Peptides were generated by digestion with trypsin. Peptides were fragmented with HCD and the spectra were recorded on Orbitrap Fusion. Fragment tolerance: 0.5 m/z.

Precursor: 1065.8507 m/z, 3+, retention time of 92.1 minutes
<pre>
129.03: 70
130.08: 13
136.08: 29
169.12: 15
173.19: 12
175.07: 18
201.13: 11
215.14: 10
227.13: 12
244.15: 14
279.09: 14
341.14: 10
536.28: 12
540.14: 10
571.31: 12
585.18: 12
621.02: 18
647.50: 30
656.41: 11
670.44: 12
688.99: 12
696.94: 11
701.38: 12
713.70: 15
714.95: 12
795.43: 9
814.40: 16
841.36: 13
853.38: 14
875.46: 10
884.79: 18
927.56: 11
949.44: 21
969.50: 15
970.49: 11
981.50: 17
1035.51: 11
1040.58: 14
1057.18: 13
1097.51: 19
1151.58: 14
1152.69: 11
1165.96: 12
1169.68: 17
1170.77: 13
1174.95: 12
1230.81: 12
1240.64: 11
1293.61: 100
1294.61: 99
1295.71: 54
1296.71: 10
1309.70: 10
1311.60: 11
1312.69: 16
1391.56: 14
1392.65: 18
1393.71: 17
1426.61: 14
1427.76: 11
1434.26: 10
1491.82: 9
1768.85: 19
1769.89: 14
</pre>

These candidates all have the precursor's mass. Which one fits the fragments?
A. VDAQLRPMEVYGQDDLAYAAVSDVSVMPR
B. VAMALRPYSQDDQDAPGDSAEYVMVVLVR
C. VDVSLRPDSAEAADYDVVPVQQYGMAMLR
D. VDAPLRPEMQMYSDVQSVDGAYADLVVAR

C
Ion matches (b and y): 6 for A, 5 for B, 23 for C and 5 for D.

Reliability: secure, 99%
Labelled peaks: y11 1293.61, y11 iso1 1294.61, y11^2 or b13-H2O^2 647.50, imm(Y) 136.08, y9 1097.51, y12 1392.65, y1 175.07, b12^2 621.02, y12 iso1 1393.71, b14^2 713.70, b9 or y8 969.50, b10 1040.58, b14 1426.61, b16^2 853.38, b11-H2O 1151.58, y7 841.36, b11^2 585.18, b6 670.44, b11-H2O iso1 1152.69, y12^2 696.94, b13 1311.60, b13^2 656.41, b12 1240.64, b14 iso1 1427.76, b2 215.14, y13 1491.82